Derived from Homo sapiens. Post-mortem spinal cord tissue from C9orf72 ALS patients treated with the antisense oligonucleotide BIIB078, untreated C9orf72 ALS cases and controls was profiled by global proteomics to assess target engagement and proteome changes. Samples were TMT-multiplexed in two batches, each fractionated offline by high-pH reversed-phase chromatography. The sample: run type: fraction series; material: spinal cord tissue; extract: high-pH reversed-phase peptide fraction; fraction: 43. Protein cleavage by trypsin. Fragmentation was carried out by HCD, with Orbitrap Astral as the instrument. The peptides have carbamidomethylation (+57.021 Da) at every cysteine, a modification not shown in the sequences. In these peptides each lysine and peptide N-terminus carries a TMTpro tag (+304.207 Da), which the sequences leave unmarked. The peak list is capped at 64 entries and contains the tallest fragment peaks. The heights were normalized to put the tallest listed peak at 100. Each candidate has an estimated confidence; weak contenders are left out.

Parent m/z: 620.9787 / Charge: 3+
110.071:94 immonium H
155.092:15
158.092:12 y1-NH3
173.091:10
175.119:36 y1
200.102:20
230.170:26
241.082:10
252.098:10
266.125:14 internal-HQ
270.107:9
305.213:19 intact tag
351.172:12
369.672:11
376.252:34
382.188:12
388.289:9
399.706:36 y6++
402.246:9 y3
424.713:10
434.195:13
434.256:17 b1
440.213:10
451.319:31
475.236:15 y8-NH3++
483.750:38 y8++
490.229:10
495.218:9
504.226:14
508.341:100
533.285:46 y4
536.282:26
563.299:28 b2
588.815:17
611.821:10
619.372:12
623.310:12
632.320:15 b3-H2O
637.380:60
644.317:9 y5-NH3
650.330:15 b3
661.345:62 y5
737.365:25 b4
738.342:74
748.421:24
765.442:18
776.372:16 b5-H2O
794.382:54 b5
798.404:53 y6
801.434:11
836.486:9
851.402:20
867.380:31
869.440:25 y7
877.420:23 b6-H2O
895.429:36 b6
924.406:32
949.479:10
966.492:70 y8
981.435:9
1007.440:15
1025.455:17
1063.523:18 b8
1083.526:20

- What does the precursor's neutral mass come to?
  1859.914 Da, from (m/z − 1.00728) × 3.

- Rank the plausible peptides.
  EESSGTPAHQMNLR (confidence 99%)

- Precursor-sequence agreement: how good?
  A theoretical m/z of 620.9780 puts the error at +1.2 ppm.

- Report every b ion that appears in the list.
  b1, b2, b3, b4, b5, b6 and b8.

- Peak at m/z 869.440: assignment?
  m/z 869.440 is assigned as y7, that is, the last 7 residues (AHQMNLR), charge 1+.